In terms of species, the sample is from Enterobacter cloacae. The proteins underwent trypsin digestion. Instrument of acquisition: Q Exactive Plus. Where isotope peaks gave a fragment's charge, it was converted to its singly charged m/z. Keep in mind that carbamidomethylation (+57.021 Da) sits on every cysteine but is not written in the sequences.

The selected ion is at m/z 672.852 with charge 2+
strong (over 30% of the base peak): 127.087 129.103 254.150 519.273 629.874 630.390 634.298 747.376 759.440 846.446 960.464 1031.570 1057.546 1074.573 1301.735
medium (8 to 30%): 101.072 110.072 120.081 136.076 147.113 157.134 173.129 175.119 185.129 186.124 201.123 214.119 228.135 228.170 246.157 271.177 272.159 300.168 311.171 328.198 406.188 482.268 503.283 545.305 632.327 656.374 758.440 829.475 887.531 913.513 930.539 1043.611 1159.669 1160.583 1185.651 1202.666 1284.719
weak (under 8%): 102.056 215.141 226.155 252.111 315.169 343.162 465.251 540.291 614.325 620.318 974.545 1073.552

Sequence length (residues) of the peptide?
13 residues in total.

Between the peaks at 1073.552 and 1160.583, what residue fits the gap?
The gap is 87.031, which matches serine (S), residue mass 87.032.

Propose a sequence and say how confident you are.
LASLNVDEGDAIK
Conf.: 0.99

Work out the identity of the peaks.
immonium E at 102.06; y1-H2O at 129.10; y1 at 147.11; a2 at 157.13; b2 at 185.13; b3-H2O at 254.15; b3 at 272.16; y5 at 503.28; y6 at 632.33; y9 at 960.46; y10 at 1073.55; y11 at 1160.58

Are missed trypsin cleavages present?
No missed cleavages.

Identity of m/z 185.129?
The m/z 185.129 peak is b2, meaning the first 2 residues (LA), charge 1+.